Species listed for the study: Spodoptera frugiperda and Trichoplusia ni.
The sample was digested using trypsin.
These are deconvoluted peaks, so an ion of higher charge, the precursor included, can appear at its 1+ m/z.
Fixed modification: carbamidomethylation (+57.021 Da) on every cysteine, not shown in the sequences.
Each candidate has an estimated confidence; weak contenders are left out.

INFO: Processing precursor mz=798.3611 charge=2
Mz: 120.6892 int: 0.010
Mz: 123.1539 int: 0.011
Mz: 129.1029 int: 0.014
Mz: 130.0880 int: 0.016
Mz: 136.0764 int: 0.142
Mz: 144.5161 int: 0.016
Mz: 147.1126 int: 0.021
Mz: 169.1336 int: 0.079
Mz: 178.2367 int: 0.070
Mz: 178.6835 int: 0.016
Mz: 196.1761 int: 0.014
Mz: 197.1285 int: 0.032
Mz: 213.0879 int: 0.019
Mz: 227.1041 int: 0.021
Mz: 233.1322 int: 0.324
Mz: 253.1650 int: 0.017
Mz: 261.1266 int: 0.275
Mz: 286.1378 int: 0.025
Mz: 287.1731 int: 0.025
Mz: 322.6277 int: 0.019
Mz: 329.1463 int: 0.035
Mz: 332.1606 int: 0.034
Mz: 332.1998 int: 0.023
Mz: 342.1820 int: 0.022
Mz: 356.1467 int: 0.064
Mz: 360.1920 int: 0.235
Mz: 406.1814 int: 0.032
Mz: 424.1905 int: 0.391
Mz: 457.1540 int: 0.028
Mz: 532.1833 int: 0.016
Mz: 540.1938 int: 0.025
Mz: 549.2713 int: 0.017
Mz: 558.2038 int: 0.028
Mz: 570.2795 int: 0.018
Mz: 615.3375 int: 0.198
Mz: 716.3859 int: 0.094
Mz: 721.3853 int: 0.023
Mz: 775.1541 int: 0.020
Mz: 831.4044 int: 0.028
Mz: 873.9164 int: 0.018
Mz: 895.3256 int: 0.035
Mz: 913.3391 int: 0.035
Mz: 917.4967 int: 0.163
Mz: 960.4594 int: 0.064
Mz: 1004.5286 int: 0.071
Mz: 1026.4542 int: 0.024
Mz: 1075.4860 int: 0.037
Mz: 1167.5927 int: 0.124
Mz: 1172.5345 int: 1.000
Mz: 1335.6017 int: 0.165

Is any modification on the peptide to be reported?
Yes. On the peptide: oxidation on M1.

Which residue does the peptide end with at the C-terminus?
Lysine, K.

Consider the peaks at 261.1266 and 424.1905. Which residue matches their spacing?
Delta = 163.0639; match: tyrosine (Y) (residue mass 163.0633).

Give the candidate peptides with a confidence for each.
M(ox)LYPDEDTPEEIK
ID confidence: 0.99

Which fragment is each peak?
- y1-H2O, 129.1029
- y1-NH3, 130.0880
- imm(Y), 136.0764
- y1, 147.1126
- b2-CH4SO, 197.1285
- internal PD, 213.0879
- internal PE, 227.1041
- a2, 233.1322
- b2, 261.1266
- internal PEE, 356.1467
- b3-CH4SO, 360.1920
- b3-H2O, 406.1814
- b3, 424.1905
- internal PDEDT, 558.2038
- y5, 615.3375
- y6, 716.3859
- y7, 831.4044
- y8, 960.4594
- y9, 1075.4860
- y10, 1172.5345
- y11, 1335.6017